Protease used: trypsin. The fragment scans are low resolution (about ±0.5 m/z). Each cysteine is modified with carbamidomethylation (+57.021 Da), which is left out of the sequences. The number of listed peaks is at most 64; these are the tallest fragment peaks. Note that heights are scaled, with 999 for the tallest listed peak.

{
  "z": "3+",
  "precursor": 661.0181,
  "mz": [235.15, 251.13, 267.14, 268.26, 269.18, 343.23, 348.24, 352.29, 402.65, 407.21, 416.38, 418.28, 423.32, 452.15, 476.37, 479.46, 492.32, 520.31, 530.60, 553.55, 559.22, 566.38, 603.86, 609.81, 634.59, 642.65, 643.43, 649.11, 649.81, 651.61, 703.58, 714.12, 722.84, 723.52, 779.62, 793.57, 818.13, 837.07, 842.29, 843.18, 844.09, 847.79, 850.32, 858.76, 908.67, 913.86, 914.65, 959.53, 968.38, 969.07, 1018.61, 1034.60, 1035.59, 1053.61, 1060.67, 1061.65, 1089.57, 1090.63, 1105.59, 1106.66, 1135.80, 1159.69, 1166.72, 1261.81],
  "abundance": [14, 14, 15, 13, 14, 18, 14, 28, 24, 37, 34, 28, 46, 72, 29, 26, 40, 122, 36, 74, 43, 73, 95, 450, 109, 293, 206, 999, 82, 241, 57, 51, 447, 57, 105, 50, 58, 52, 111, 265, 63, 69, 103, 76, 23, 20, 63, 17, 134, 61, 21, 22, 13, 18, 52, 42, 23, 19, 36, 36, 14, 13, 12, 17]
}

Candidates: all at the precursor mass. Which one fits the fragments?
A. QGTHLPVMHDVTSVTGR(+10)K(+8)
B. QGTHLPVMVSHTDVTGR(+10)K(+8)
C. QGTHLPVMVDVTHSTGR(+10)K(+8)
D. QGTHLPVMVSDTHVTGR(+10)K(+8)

It's C: QGTHLPVMVDVTHSTGR(+10)K(+8). Matched b and y ion counts: 8 for A, 9 for B, 14 for C and 9 for D.

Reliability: 99%
Peak annotations: 479.46 is y4, 566.38 is y5, 703.58 is y6, 352.29 is y6++, 1018.61 is y9, 559.22 is y10++, 722.84 is y13++, 779.62 is y14++, 634.59 is b6, 609.81 is b17+++, 407.21 is b4-NH3, 603.86 is b17-H2O+++, 520.31 is b5-NH3 or y14+++